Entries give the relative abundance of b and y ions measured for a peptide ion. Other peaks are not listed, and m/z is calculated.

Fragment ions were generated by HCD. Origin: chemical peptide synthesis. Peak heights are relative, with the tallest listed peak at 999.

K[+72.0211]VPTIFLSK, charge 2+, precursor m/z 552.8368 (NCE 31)
147.113, 92 <y1>
234.145, 52 <y2>
300.192, 210 <b2>
347.229, 51 <y3>
397.245, 33 <b3>
403.245, 208 <y7 2+>
436.268, 4 <b7 2+>
494.297, 123 <y4>
607.381, 38 <y5>
708.429, 47 <y6>
805.482, 999 <y7>
904.550, 31 <y8>

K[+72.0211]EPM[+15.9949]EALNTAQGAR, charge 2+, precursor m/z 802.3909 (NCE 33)
175.119, 626 <y1>
303.178, 156 <y3>
330.166, 280 <b2>
502.273, 187 <y5>
603.321, 237 <y6>
637.812, 999 <y12 2+>
717.364, 462 <y7>
830.448, 424 <y8>
901.485, 384 <y9>
1030.528, 502 <y10>
1177.563, 254 <y11>
1274.616, 590 <y12>

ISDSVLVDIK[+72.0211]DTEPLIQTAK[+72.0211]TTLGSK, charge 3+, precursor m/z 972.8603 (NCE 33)
147.113, 102 <y1>
201.123, 148 <b2>
234.145, 104 <y2>
291.166, 435 <y3>
316.150, 359 <b3>
403.182, 106 <b4>
404.250, 240 <y4>
439.253, 35 <y8 2+>
502.251, 515 <b5>
505.298, 311 <y5>
606.346, 537 <y6>
610.348, 25 <y11 2+>
615.335, 258 <b6>
714.403, 222 <b7>
715.417, 356 <y13 2+>
744.377, 42 <b13 2+>
806.462, 473 <y7>
829.430, 234 <b8>
877.499, 568 <y8>
942.514, 131 <b9>
978.547, 846 <y9>
1106.605, 999 <y10>
1142.630, 47 <b10>
1151.623, 18 <y20 2+>
1219.689, 441 <y11>
1257.657, 41 <b11>
1332.773, 85 <y12>
1358.705, 27 <b12>
1358.729, 27 <y24 2+>
1429.826, 854 <y13>
1487.748, 70 <b13>
1558.869, 64 <y14>
1659.916, 44 <y15>
1774.943, 68 <y16>

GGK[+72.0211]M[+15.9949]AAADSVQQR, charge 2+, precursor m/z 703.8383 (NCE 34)
175.119, 999 <y1>
315.166, 987 <b3>
431.236, 159 <y3>
617.337, 354 <y5>
732.363, 290 <y6>
803.401, 520 <y7>
874.438, 819 <y8>
945.475, 662 <y9>
1092.510, 240 <y10>